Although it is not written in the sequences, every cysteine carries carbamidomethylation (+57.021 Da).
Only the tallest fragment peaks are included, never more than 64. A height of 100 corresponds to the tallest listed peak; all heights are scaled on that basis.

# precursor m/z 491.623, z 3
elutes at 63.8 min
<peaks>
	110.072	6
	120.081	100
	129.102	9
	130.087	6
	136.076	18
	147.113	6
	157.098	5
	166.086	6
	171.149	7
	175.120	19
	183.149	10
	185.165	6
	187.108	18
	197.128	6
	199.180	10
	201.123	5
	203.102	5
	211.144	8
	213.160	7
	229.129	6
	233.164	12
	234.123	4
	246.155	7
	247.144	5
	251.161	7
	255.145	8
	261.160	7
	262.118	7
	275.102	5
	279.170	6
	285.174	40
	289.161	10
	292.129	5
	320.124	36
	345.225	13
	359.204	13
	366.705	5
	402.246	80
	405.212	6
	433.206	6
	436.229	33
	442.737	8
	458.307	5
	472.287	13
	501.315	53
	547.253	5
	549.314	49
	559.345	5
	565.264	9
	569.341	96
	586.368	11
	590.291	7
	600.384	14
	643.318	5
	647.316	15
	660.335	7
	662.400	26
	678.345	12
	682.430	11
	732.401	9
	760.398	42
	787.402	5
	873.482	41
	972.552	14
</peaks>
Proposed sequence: (pyro)-QLVEHGLLVVGVAR
Probability correct: 99%
Lower-ranked matches: none
Mods: cyclisation to pyroglutamate on the N-terminus
Molecular formula: C67H113N19O18
Monoisotopic mass: 1471.8511 Da
Share of listed intensity explained: 33%
Backbone bonds with an ion: 9 of 13
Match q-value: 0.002
Protein match: Farnesol dehydrogenase-like (PSYICH_LOCUS7522, A0A9P0CMN1)
Taxon: Psylliodes chrysocephalus
Peak identities: 175.120 y1+, 246.155 y2+, 345.225 y3+, 402.246 y4+, 501.315 y5+, 251.161 y5++, 600.384 y6+, 590.291 b5+, 647.316 b6+, 760.398 b7+, 873.482 b8+, 972.552 b9+, 229.129 y2-NH3+, 197.128 a2+, 732.401 a7+, 110.072 imm(H)

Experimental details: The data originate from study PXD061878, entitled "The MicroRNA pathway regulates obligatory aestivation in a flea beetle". Sample species: Psylliodes chrysocephalus. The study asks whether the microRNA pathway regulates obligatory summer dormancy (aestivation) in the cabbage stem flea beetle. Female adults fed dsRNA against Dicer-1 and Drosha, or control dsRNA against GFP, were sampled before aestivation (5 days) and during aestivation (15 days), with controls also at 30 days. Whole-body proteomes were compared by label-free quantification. The sample: material: whole body, adult females (pool of 4). The peptides come from proteins digested with trypsin. The peptide ions were fragmented by HCD; the mass spectrometer was Q Exactive.